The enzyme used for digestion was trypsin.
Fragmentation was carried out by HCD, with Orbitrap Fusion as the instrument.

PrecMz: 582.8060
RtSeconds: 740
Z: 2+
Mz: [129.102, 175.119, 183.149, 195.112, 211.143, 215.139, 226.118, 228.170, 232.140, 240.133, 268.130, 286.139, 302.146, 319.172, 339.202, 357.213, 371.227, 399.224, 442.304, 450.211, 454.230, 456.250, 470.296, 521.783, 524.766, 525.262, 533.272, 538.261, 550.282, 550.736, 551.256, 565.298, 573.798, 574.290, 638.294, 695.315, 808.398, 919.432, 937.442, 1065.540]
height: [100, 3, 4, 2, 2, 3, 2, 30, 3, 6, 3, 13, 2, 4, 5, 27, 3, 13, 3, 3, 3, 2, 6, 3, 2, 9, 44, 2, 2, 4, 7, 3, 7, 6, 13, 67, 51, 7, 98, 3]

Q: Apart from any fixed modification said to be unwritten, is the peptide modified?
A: No modification to report.

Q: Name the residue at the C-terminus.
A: Arginine, symbol R.

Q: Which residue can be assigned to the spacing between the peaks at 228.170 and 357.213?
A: Measured gap 129.043 versus residue mass 129.043: a match to glutamate (E).

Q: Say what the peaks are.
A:
m/z 175.119: y1
m/z 211.143: b2-NH3
m/z 228.170: b2
m/z 232.140: y2
m/z 302.146: y3-NH3
m/z 319.172: y3
m/z 339.202: b3-H2O
m/z 357.213: b3
m/z 371.227: int KEI
m/z 442.304: a4
m/z 450.211: y4
m/z 470.296: b4
m/z 533.272: y10²⁺
m/z 551.256: y5
m/z 573.798: p-H2O²⁺
m/z 574.290: p-NH3²⁺
m/z 638.294: y6
m/z 695.315: y7
m/z 808.398: y8
m/z 919.432: y9-H2O
m/z 937.442: y9
m/z 1065.540: y10

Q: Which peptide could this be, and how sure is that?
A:
* VKEIGSTMSGR, very strong

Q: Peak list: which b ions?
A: b2, b3 and b4.

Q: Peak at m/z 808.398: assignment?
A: Peak m/z 808.398 -> y8: the last 8 residues (IGSTMSGR), charge 1+.